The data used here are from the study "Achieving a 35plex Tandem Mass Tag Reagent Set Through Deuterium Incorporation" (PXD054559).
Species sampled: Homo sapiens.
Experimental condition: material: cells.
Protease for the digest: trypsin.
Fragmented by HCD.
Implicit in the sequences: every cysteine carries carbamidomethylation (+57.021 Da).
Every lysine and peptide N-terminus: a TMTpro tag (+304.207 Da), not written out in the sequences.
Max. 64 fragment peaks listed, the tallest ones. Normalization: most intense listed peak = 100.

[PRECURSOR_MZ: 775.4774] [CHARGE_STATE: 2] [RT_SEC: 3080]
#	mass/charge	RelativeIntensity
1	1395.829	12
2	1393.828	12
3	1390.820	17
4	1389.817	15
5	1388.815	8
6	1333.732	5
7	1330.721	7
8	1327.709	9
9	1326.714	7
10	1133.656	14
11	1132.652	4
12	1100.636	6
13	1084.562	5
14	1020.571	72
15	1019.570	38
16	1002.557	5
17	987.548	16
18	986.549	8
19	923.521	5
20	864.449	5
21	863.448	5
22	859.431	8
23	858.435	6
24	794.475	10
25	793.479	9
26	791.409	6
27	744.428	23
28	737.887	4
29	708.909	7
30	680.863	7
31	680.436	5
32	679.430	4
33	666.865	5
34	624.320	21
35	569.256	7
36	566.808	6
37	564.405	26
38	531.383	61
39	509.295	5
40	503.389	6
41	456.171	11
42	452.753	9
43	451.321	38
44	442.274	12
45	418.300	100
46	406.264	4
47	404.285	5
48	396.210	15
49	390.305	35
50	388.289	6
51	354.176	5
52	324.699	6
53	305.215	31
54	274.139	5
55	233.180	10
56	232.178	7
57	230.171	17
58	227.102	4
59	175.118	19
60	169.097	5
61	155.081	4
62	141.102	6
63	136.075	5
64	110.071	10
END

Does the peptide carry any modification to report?
None.

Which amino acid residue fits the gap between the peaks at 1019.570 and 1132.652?
Measured gap 113.082 versus residue mass 113.084: a match to leucine or isoleucine (L/I).

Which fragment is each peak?
cleaved tag = 305.215, a1 = 390.305, b1 = 418.300, y1 = 451.321, y5-H2O++ = 452.753, internal-PEND = 456.171, a2 = 503.389, b2 = 531.383, y2 = 564.405, internal-PENDI = 569.256, y3 = 679.430, y4 = 793.479, b6 = 986.549, y6 = 1019.570, y7 = 1132.652

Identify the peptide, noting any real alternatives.
IIPENDIK - 0.99